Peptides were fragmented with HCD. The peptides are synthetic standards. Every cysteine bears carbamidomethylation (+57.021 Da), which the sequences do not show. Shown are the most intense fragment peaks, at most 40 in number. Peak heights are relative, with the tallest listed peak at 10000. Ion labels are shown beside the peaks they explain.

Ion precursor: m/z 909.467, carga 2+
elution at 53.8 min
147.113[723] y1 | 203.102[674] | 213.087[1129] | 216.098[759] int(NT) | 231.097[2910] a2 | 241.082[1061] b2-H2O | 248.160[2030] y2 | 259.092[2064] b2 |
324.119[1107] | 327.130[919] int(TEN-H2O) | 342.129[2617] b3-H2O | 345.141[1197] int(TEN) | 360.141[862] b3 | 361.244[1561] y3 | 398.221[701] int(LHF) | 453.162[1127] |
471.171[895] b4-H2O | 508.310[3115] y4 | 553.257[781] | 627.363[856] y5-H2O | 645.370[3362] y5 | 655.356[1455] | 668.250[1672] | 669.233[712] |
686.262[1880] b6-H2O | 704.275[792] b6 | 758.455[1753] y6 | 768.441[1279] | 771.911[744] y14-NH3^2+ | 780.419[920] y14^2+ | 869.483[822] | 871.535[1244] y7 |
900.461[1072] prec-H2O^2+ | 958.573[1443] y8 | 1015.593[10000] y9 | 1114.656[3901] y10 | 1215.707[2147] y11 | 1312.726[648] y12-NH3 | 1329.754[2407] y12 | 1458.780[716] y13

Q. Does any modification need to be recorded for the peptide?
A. Modifications to report: none.

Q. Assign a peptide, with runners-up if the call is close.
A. EETENTVGSLLHFLTK (99%)